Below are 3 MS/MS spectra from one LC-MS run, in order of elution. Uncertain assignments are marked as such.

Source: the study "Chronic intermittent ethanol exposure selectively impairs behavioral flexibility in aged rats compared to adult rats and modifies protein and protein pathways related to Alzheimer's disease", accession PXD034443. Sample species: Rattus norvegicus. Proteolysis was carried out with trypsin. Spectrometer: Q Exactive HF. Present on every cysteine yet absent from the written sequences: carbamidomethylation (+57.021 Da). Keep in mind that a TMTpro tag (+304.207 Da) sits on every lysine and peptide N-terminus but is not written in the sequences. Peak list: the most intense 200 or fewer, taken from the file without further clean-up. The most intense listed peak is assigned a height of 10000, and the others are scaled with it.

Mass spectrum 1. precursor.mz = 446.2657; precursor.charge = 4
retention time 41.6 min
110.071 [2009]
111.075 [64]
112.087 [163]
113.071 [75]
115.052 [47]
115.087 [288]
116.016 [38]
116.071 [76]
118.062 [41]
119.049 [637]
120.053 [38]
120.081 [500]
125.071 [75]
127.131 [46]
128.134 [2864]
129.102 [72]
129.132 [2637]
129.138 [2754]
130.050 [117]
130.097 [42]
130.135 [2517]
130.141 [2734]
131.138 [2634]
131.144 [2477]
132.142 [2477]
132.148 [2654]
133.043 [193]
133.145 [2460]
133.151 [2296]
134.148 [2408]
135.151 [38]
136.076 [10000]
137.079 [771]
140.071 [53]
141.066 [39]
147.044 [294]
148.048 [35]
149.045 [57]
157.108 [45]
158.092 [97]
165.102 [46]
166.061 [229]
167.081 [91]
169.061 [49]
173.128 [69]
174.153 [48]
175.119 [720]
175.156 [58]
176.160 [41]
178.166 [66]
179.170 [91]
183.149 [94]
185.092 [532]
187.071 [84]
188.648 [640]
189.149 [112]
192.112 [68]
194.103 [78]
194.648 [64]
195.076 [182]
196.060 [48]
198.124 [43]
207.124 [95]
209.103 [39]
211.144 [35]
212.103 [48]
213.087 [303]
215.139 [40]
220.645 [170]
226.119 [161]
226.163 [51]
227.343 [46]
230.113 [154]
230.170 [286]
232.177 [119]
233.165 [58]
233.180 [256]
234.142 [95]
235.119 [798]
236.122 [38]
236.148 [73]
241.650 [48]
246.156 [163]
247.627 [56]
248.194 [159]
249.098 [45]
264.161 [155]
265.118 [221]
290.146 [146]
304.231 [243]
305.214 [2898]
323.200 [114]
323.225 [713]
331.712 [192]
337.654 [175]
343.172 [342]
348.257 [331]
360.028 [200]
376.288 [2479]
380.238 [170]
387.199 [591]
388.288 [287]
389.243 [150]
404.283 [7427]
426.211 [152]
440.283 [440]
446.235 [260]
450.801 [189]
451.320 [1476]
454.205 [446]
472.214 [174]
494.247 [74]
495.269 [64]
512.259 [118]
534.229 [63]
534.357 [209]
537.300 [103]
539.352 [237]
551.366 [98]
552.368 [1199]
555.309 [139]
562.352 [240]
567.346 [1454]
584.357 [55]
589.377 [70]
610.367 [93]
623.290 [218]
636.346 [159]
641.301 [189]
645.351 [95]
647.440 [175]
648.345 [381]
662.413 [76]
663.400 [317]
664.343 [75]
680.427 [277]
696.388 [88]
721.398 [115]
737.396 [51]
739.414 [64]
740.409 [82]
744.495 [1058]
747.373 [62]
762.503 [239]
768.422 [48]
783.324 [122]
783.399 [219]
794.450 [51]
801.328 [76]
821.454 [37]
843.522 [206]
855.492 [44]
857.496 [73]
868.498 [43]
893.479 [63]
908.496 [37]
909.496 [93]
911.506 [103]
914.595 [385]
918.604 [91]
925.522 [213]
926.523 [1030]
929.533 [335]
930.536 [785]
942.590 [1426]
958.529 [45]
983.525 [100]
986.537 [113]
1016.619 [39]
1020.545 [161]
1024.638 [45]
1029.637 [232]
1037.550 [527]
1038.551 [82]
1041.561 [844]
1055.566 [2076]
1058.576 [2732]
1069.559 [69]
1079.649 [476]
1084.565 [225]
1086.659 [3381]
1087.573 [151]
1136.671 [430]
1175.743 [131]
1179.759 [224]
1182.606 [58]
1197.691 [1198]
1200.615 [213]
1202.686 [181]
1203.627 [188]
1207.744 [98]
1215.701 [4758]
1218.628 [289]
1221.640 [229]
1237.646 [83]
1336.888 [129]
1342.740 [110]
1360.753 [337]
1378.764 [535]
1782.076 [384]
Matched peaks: no assignments
Proposed peptide: no peptide assigned
Observed mass: 1781.034 Da

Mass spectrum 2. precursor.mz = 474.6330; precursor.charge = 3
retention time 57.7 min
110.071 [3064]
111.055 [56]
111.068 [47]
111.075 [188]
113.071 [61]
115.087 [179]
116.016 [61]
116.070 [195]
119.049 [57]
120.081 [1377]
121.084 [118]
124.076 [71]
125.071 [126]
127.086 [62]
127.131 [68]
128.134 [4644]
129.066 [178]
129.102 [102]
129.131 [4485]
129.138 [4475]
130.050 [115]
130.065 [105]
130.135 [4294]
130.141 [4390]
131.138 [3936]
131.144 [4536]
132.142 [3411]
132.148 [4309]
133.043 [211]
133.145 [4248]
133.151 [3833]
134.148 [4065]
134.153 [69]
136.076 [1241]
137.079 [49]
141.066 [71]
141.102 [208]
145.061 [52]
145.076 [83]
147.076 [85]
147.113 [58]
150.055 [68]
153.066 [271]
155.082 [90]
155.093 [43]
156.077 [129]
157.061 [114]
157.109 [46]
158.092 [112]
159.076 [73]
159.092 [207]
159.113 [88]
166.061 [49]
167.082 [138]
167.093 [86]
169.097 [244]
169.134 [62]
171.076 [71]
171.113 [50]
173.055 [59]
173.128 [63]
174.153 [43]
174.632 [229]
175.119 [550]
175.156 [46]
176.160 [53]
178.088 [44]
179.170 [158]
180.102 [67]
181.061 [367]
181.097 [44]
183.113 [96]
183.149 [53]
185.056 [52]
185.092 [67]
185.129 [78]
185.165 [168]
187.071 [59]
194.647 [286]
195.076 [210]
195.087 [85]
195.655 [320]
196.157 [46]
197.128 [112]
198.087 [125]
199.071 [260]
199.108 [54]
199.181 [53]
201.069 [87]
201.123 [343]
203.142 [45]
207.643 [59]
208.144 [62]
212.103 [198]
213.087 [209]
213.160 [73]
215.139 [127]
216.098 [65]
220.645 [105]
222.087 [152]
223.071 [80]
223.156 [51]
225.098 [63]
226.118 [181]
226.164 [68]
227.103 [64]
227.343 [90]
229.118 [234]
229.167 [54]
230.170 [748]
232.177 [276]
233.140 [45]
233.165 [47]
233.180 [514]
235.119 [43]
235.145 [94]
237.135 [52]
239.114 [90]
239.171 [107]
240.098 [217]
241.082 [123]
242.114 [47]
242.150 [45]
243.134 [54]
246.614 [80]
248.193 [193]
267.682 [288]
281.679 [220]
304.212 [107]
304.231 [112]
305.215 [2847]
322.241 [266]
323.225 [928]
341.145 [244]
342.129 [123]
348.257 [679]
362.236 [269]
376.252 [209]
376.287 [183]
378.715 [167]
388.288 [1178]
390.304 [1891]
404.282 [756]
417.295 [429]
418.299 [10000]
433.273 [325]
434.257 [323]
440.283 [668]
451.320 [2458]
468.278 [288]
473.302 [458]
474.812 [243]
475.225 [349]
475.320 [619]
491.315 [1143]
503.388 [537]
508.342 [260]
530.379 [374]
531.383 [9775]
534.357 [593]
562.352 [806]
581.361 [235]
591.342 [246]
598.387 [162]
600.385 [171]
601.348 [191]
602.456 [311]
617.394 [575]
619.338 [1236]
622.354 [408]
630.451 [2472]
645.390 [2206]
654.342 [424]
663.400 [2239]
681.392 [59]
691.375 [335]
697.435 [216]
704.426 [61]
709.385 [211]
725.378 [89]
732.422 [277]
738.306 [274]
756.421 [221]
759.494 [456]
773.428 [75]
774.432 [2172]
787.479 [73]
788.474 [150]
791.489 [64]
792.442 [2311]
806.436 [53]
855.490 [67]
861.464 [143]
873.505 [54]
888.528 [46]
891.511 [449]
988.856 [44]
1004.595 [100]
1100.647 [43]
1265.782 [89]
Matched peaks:
m/z 451.320: y1 +K
m/z 226.164: y1^2+
m/z 534.357: y2 +T[Dehydrated]
m/z 267.682: y2^2+
m/z 663.400: y3 +E
m/z 792.442: y4 +E
m/z 891.511: y5 +V
m/z 1004.595: y6 +I
m/z 418.299: b1 +I
m/z 531.383: b2 +I
m/z 630.451: b3 +V
m/z 759.494: b4 +E
m/z 888.528: b5 +E
m/z 645.390: y3-H2O
m/z 774.432: y4-H2O
m/z 873.505: y5-H2O
m/z 390.304: a1
m/z 503.388: a2
m/z 602.456: a3
m/z 185.092: int. ET[Dehydrated]-CO
m/z 185.165: int. IV-CO
m/z 195.076: int. ET[Dehydrated]-H2O
m/z 201.123: int. VE-CO
m/z 213.087: int. ET[Dehydrated]
m/z 213.160: int. IV
m/z 229.118: int. VE
m/z 342.129: int. EET[Dehydrated]
m/z 305.215: tag ion
m/z 127.131: tag reporter
m/z 128.134: tag reporter
m/z 129.131: tag reporter
m/z 129.138: tag reporter
m/z 130.135: tag reporter
m/z 130.141: tag reporter
m/z 131.138: tag reporter
m/z 131.144: tag reporter
m/z 132.142: tag reporter
m/z 132.148: tag reporter
m/z 133.145: tag reporter
m/z 133.151: tag reporter
m/z 134.148: tag reporter
m/z 134.153: tag reporter
Proposed peptide: IIVEET[Dehydrated]K, probability 90%
Elemental formula: C53[13C]14H114N10[15N]4O18 | Share of listed intensity explained: 72% | Observed mass: 1420.877 Da

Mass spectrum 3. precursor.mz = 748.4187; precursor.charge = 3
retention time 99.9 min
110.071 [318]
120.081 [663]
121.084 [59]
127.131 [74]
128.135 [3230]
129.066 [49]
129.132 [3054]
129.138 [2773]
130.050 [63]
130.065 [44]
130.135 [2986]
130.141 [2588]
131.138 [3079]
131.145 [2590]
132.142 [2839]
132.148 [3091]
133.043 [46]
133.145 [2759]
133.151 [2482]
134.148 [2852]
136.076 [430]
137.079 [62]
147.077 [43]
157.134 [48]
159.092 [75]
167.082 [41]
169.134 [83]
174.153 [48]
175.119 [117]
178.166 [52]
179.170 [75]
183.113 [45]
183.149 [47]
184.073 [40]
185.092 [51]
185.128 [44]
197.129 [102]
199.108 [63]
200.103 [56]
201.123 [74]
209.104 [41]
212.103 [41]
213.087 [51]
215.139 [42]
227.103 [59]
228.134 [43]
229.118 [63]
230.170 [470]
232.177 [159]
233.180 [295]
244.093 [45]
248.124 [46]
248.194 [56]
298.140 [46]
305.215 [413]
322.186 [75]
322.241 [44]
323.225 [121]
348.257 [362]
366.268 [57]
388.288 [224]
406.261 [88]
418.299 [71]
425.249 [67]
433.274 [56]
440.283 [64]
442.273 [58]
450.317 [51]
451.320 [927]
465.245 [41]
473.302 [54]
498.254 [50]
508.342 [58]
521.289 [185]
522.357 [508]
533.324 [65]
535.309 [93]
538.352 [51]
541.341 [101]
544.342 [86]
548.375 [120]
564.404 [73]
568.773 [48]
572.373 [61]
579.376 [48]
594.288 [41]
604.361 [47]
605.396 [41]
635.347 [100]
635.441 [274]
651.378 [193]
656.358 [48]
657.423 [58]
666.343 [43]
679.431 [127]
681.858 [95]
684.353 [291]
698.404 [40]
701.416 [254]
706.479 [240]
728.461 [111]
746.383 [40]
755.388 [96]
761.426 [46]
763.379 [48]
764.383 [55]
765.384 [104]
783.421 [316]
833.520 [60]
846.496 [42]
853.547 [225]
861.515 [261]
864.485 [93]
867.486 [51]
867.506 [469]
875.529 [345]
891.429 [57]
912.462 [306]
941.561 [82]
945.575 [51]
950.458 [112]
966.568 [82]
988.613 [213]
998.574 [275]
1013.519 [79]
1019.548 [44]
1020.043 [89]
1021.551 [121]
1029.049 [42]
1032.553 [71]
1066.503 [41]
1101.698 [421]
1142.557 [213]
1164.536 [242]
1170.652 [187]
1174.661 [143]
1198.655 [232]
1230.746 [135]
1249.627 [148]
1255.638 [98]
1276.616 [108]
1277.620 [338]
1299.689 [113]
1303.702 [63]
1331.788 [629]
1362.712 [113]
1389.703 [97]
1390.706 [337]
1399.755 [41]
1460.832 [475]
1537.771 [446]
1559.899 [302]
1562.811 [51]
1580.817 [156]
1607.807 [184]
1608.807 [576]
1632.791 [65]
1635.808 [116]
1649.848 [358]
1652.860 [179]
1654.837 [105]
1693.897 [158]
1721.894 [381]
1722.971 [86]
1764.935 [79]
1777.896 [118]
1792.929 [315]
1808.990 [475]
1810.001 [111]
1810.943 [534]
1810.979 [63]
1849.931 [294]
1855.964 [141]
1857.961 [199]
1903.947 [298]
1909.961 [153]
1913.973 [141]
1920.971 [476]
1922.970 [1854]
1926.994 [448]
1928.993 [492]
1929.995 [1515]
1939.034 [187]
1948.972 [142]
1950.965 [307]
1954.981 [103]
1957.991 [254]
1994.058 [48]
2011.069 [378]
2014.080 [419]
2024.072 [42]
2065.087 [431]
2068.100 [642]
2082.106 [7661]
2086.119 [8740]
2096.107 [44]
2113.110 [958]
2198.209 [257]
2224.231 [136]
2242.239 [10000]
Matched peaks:
m/z 451.320: y1 +K
m/z 522.357: y2 +A
m/z 635.441: y3 +L
m/z 706.479: y4 +A
m/z 853.547: y5 +F
m/z 1230.746: y8 +E[Cation:Na]LI
m/z 1331.788: y9 +T
m/z 1460.832: y10 +E
m/z 1559.899: y11 +V
m/z 1722.971: y12 +Y
m/z 521.289: b2 +ES
m/z 684.353: b3 +Y
m/z 783.421: b4 +V
m/z 912.462: b5 +E
m/z 1013.519: b6 +T
m/z 1164.536: b7 +E[Cation:Na]
m/z 1277.620: b8 +L
m/z 1390.706: b9 +I
m/z 1537.771: b10 +F
m/z 1608.807: b11 +A
m/z 1721.894: b12 +L
m/z 1792.929: b13 +A
m/z 666.343: b3-H2O
m/z 406.261: a1
m/z 656.358: a3
m/z 1249.627: a8
m/z 1362.712: a9
m/z 1580.817: a11
m/z 1693.897: a12
m/z 1764.935: a13
m/z 120.081: F immonium
m/z 136.076: Y immonium
m/z 305.215: tag ion
m/z 127.131: tag reporter
m/z 128.135: tag reporter
m/z 129.132: tag reporter
m/z 129.138: tag reporter
m/z 130.135: tag reporter
m/z 130.141: tag reporter
m/z 131.138: tag reporter
m/z 131.145: tag reporter
m/z 132.142: tag reporter
m/z 132.148: tag reporter
m/z 133.145: tag reporter
m/z 133.151: tag reporter
m/z 134.148: tag reporter
m/z 121.084: F immonium isotope
m/z 137.079: Y immonium isotope
Proposed peptide: ESYVETELIFALAK with a sodium ion in place of a proton (+21.982 Da) (unlocalised), probability 90%
Observed mass: 2242.234 Da